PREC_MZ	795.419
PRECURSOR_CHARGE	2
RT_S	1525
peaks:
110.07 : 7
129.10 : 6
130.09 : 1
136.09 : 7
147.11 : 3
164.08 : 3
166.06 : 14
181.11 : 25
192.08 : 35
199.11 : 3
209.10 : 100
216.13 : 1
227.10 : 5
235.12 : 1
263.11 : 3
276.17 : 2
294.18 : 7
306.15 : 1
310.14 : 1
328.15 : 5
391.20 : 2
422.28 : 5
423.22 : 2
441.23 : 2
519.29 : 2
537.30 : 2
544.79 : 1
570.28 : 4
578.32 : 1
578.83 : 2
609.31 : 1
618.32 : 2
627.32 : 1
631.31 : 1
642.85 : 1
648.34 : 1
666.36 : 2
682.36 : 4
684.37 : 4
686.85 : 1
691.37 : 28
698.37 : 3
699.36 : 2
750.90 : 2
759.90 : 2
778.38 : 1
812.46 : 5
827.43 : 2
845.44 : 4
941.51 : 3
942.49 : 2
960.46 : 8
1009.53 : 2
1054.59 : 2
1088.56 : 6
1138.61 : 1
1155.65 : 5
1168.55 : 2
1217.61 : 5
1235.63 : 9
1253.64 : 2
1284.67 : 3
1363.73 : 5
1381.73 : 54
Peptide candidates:
* AHPETLEKFDKFK [99%]
PTMs: none
Elemental formula: C74H112N18O21
Share of listed intensity explained: 73%
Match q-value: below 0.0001
From protein: Myoglobin (Mb, Q9QZ76)
Order not shown by the fragments: none
Assigned peaks: {"110.07": "imm. H", "129.10": "y1-H2O", "130.09": "y1-NH3", "147.11": "y1", "181.11": "a2", "199.11": "internal-PE-CO", "209.10": "b2", "227.10": "internal-PE", "235.12": "internal-HP", "276.17": "y2-H2O", "294.18": "y2", "306.15": "b3", "310.14": "internal-PET-H2O", "328.15": "internal-PET", "391.20": "internal-KFD", "422.28": "y3", "441.23": "internal-PETL", "519.29": "y4-H2O", "537.30": "y4", "570.28": "internal-PETLE", "578.32": "y9++", "631.31": "b6-H2O", "642.85": "y10++", "666.36": "y5-H2O", "682.36": "y11-H2O++", "684.37": "y5", "691.37": "y11++", "698.37": "internal-PETLEK", "750.90": "y12-H2O++", "759.90": "y12++", "778.38": "b7", "812.46": "y6", "941.51": "y7", "1054.59": "y8", "1138.61": "y9-NH3", "1155.65": "y9", "1168.55": "b10", "1284.67": "y10", "1363.73": "y11-H2O", "1381.73": "y11"}

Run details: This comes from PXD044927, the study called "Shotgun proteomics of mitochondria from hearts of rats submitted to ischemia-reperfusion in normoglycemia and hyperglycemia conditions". The sample analysed here came from Rattus norvegicus. Sample details: material: cardiac mitochondria; treatment: ex vivo ischemia-reperfusion; medium: hyperglycemic Krebs-Henseleit buffer. The proteins were cleaved with trypsin. MS instrument: Q Exactive HF.